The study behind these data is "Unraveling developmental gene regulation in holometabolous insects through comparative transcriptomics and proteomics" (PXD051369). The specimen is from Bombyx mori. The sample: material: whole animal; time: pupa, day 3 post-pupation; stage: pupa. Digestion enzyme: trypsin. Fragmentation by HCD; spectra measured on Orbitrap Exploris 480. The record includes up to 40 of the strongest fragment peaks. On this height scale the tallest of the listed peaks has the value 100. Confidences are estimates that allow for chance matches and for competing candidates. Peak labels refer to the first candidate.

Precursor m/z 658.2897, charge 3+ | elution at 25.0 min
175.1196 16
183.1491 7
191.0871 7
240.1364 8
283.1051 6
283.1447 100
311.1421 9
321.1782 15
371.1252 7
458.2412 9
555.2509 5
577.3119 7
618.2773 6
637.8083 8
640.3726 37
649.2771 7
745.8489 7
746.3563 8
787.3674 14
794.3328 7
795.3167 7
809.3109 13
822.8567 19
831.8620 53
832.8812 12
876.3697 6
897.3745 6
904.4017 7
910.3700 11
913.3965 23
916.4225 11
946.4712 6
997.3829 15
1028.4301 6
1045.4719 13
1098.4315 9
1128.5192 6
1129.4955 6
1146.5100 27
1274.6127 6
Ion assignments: {"283.1447": "a2", "311.1421": "b2", "321.1782": "y3", "458.2412": "y4", "555.2509": "y5-NH3", "637.8083": "y11++", "745.8489": "y13++", "746.3563": "y13++ isotope", "787.3674": "y7", "822.8567": "y15-H2O++", "831.8620": "y15++", "904.4017": "y16-H2O++", "913.3965": "y16++", "916.4225": "y8", "1028.4301": "y9-NH3", "1045.4719": "y9", "1128.5192": "y10-H2O", "1129.4955": "y10-NH3", "1146.5100": "y10", "1274.6127": "y11"}
What it could be:
1. FYGDSEKTEETNNHSSK, 99%
PTMs: none | Chemical formula: C82H121N23O34 | Precursor mass error: +1.3 ppm | Share of listed intensity explained: 64% | Species: Bombyx mori